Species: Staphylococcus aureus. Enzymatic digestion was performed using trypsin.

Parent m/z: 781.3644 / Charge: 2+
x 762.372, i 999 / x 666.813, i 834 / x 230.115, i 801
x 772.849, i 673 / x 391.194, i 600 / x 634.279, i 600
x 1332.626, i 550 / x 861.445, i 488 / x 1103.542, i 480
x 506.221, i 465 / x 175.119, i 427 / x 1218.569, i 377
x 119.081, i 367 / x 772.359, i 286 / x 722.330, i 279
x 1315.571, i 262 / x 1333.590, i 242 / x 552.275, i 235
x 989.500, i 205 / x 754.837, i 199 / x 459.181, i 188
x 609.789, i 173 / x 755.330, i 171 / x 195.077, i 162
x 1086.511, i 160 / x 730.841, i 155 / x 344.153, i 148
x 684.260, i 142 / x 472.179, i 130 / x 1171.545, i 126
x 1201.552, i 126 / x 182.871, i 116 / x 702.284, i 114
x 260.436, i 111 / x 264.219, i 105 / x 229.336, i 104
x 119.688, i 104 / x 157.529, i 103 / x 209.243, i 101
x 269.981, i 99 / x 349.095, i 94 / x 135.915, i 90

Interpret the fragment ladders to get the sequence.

The precursor, m/z 781.3644 with charge state 2+, has neutral mass 1560.714 Da.

In the y series, reading runs from the C-terminus and begins at water plus a proton (19.018):
y1 175.119: +156.101 = R
y3 391.194: +216.075 = perhaps D + T, or E + S (order unknown)
y4 506.221: +115.027 = D
y5 634.279: +128.058 = Q
y6 762.372: +128.093 = K
y7 861.445: +99.073 = V
y8 989.500: +128.055 = Q
y9 1103.542: +114.042 = N
y10 1218.569: +115.027 = D
Last y -> MH+ (whole peptide): 343.15 = a gap of unknown composition

b ladder from the N-terminus, baseline proton = 1.007:
b2 230.115: +229.108 = perhaps Q + T (order unknown)
b3 344.153: +114.038 = N
b4 459.181: +115.028 = D

The steps fix <gap 229.108>NDNQVKQD<gap 216.075>R, where a mass stands for residues that they leave open.

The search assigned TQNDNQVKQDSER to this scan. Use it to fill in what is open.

229.108: TQ, 229.106 by calculation
216.075: SE, 216.075 by calculation
Calculated mass 1560.713 Da; observed 1560.714 Da.

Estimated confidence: very high, 99%
Ion assignments: 762.372: y6, 666.813: y11^2, 230.115: b2, 772.849: p-NH3^2, 391.194: y3, 634.279: y5, 861.445: y7, 1103.542: y9, 506.221: y4, 175.119: y1, 1218.569: y10, 772.359: p-H2O^2, 722.330: y12-NH3^2, 552.275: y9^2, 989.500: y8, 459.181: b4, 609.789: y10^2, 1086.511: y9-NH3, 730.841: y12^2, 344.153: b3, 684.260: b6-NH3, 472.179: internal QNDN, 1201.552: y10-NH3